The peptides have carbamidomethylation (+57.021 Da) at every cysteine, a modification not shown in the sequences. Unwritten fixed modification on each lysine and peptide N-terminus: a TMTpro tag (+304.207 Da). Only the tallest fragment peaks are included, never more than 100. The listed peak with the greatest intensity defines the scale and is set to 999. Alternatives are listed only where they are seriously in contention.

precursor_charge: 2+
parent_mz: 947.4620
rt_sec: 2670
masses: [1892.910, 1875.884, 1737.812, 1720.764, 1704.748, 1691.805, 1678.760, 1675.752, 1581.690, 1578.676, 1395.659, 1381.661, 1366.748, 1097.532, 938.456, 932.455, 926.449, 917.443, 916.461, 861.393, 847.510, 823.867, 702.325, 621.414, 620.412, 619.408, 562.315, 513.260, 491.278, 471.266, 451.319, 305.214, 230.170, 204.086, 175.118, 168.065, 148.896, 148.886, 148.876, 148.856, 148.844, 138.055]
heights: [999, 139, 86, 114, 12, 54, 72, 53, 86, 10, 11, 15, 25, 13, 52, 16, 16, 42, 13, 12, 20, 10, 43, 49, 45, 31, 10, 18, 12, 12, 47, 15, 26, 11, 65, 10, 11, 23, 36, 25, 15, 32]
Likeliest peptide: GEAGAQGPMGPSGPAGAR plus a sodium ion in place of a proton (+21.982 Da), site not determined
Chance of being right: 40%
Neutral mass: 1892.909 Da
What each peak is:
175.12 y1 +R
471.27 y5
1381.66 y16
513.26 b2 +GE[Cation:Na]
938.46 precursor-H2O++
305.21 cleaved tag

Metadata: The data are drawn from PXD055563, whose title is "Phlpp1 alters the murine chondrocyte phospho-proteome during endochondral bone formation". Origin (species): Mus musculus. Experimental condition: material: chondrocytes; extract: total protein (unenriched); fraction: 05. enzyme=trypsin. Spectrometer: Orbitrap Fusion Lumos.